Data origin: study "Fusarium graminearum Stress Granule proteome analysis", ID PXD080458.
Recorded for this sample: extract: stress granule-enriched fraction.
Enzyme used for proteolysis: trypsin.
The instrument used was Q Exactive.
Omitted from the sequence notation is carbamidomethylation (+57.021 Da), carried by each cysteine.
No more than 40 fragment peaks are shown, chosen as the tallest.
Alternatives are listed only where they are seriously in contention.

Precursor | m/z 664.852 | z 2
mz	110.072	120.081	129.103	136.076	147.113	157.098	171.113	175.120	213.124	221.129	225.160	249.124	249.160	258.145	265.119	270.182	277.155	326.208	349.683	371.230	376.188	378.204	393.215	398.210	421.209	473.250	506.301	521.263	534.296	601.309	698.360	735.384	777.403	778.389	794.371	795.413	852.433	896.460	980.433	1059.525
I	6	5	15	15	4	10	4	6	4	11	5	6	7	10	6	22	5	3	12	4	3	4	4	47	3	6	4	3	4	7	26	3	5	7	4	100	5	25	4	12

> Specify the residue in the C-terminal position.
The residue is arginine (R).

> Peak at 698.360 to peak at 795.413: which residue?
The distance between the peaks is 97.053, which fits the residue mass of proline (P), 97.053.

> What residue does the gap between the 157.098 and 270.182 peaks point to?
With a residue mass of 113.084, leucine or isoleucine (L/I) matches the gap of 113.084.

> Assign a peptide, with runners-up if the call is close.
GVLYTPPGAPNSR
Estimated probability: 99%

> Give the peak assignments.
- 795.41: y8
- 398.21: y8++
- 698.36: y7
- 896.46: y9
- 270.18: b3
- 129.10: a2
- 136.08: immonium Y
- 349.68: y7++
- 1059.53: y10
- 157.10: b2
- 778.39: y8-NH3
- 601.31: y6
- 249.16: LY-CO internal
- 175.12: y1
- 265.12: YT internal
- 473.25: y4
- 277.16: LY internal
- 777.40: y8-H2O
- 506.30: a5
- 378.20: LYT internal
- 534.30: b5
- 521.26: y10-H2O++

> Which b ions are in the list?
b2, b3 and b5.

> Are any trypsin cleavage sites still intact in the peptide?
Missed cleavages: none.